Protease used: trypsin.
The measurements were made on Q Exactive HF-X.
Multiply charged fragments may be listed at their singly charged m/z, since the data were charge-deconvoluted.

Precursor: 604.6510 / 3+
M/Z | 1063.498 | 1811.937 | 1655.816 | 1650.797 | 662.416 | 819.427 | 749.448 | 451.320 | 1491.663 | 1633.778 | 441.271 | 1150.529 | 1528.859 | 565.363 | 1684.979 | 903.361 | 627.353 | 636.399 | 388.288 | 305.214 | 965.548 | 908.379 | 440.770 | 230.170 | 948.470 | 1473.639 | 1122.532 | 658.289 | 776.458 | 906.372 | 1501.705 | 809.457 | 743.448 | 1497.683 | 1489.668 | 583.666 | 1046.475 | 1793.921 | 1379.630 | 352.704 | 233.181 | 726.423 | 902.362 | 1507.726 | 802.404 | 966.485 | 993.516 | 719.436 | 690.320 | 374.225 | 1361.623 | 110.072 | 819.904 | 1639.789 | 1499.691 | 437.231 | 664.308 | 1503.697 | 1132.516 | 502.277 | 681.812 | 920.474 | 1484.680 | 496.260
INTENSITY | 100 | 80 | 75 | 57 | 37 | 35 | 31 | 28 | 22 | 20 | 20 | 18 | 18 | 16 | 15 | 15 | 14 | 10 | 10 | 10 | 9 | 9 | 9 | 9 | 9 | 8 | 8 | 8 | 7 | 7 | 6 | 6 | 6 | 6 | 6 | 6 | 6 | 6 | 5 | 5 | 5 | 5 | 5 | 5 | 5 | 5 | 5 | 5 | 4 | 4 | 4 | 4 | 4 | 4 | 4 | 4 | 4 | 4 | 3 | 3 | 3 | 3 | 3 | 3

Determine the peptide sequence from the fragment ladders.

Neutral mass 1810.931 Da (precursor m/z 604.6510, 3+).

y ladder, starting at 19.018 for water plus a proton, read from the C-terminus:
y1 451.320: +432.302 = K(+304.21)
y2 565.363: +114.043 = N
y3 662.416: +97.053 = P
y4 749.448: +87.032 = S
y6 993.516: +244.068 = possibly D + E
Last y -> MH+ (whole peptide): 818.42 = an open gap

Starting from a proton (1.007), the b series reads from the N-terminus:
b 819.427: +818.420 = an open gap
b 948.470: +129.043 = E
b 1063.498: +115.028 = D
b 1150.529: +87.031 = S
b 1361.623: +211.094 = possibly N + P
Beyond the last b ion, up to the whole peptide (MH+, less water): 432.30 = K(+304.21)

From these steps alone: [gap 818.420]EDSPNK(tmtpro).

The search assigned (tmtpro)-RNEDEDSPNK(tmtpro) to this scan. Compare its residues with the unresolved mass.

Gap 818.420 -> (tmtpro)-RNED (818.421)
Total: 1810.931 Da calculated, 1810.931 Da from the precursor.

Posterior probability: 0.99
Fragment annotation:
* 451.320 = y1
* 565.363 = y2
* 662.416 = y3
* 749.448 = y4
* 993.516 = y6
* 352.704 = b3 2+
* 819.427 = b4
* 948.470 = b5
* 1063.498 = b6
* 1150.529 = b7
* 1361.623 = b9
* 802.404 = b4-NH3
* 1046.475 = b6-NH3
* 1132.516 = b7-H2O
* 920.474 = a5
* 1122.532 = a7
* 1811.937 = precursor
* 305.214 = whole tag